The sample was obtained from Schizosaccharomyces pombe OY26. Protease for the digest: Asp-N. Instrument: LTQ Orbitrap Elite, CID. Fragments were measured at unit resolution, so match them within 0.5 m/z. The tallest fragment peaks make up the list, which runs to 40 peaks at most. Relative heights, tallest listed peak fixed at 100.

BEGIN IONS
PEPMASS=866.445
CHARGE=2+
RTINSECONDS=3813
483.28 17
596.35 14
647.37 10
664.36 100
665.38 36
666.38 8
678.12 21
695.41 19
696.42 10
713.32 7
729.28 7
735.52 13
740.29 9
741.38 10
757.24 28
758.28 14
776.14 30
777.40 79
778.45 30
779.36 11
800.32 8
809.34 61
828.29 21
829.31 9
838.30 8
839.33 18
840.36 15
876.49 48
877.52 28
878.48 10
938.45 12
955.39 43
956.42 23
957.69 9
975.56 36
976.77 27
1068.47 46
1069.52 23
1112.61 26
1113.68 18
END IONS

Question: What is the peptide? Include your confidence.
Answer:
1. DFDNQHVVLPRTKY (0.99)

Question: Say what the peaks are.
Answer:
mz,ion
647.37,y5-NH3
664.36,y5
665.38,y5 13C
678.12,y11++
729.28,a6
735.52,y12++
740.29,b6-NH3
757.24,b6
758.28,b6 13C
777.40,y6
778.45,y6 13C
809.34,y13++
828.29,a7
838.30,b7-H2O
839.33,b7-NH3
876.49,y7
877.52,y7 13C
938.45,b8-NH3
955.39,b8
956.42,b8 13C
975.56,y8
1068.47,b9
1069.52,b9 13C
1112.61,y9
1113.68,y9 13C

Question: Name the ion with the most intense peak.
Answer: The identity of the m/z 664.36 peak is y5: the last 5 residues (PRTKY), charge 1+.

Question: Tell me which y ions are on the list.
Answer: y5, y6, y7, y8, y9, y11, y12 and y13.